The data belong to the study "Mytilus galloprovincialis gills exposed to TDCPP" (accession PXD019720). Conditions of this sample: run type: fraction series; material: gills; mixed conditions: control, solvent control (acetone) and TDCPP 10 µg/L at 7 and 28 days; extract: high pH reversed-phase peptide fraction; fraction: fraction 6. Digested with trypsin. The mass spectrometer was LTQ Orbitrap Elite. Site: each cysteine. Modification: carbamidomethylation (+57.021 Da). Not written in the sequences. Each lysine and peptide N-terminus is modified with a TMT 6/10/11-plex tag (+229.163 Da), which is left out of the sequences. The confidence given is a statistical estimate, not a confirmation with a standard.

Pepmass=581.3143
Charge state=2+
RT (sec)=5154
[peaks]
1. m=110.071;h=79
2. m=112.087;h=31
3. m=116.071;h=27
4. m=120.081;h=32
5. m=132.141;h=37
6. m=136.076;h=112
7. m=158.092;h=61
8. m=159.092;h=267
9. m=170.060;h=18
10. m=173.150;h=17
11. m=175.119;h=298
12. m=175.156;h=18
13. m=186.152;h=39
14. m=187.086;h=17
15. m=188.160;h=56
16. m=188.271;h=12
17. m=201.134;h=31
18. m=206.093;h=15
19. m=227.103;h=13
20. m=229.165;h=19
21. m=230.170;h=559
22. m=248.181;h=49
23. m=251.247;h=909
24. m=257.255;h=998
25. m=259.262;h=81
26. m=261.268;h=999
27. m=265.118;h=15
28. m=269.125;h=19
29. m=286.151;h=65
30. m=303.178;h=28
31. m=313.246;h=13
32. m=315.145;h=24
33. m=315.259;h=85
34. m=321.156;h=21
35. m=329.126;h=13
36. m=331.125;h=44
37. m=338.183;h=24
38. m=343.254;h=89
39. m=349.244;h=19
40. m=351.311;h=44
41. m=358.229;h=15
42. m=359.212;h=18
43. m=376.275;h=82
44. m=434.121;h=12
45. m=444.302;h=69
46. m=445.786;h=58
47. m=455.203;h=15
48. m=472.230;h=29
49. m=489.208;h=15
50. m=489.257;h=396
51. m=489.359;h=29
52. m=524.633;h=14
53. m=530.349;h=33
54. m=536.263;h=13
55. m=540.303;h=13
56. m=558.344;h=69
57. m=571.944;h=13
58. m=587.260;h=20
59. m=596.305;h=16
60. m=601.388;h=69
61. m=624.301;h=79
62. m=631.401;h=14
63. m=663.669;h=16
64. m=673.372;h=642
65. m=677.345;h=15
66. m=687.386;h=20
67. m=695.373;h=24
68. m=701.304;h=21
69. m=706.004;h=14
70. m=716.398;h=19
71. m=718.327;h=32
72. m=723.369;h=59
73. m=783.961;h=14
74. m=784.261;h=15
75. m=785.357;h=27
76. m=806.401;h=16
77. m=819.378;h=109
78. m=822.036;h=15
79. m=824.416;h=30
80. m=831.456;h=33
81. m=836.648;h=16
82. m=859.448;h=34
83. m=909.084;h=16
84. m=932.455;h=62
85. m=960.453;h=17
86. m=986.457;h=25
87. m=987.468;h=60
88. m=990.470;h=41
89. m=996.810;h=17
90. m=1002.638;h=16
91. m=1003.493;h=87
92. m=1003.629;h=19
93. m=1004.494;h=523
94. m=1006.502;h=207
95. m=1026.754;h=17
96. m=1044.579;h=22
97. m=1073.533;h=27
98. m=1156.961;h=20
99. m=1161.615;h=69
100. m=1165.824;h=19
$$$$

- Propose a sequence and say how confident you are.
  LTNDWQR [99%]

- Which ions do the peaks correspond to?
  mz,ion
175.119,y(1)
303.178,y(2)
489.257,y(3)
718.327,y(5)
819.378,y(6)
343.254,b(1)
444.302,b(2)
558.344,b(3)
673.372,b(4)
859.448,b(5)
158.092,y(1)-NH3
286.151,y(2)-NH3
472.230,y(3)-NH3
587.260,y(4)-NH3
701.304,y(5)-NH3
315.259,a(1)
530.349,a(3)
831.456,a(5)
1161.615,precursor
331.125,int. TND
112.087,Imm-R-NH3
159.092,Imm-W
230.170,intact tag
Another precursor seems to contribute: FCSVTYR (2+, m/z 581.30): y(2) 338.183, b(3) 624.301, b(4) 723.369, y(6) 785.357, b(5) 824.416